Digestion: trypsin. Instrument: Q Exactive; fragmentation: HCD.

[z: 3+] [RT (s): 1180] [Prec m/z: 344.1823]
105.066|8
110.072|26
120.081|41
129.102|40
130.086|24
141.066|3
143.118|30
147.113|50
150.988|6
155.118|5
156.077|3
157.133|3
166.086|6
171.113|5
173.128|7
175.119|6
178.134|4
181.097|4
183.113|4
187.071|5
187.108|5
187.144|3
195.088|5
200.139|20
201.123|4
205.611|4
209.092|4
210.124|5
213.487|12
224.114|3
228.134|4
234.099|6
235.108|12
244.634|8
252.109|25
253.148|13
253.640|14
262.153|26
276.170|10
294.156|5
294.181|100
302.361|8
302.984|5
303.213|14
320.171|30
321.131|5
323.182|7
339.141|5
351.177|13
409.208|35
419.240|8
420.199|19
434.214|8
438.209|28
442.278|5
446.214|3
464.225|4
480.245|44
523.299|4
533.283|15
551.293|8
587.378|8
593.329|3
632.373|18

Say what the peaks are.
- 147.113: y1
- 294.181: y2
- 409.208: y3
- 480.245: y4
- 593.329: y5
- 252.109: b3
- 351.177: b4
- 438.209: b5
- 551.293: b6
- 129.102: y1-H2O
- 130.086: y1-NH3
- 276.170: y2-H2O
- 234.099: b3-H2O
- 420.199: b5-H2O
- 533.283: b6-H2O
- 224.114: a3
- 323.182: a4
- 523.299: a6
- 173.128: int. SL-CO
- 183.113: int. SL-H2O
- 187.071: int. AD
- 187.108: int. VS
- 195.088: int. GH
- 201.123: int. SL
- 294.156: int. GHV
- 110.072: imm H
- 120.081: imm F

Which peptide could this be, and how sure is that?
GGHVSLADFK [very strong]

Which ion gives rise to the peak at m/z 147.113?
The signal at m/z 147.113 corresponds to y1, namely the last residue (K), charge 1+.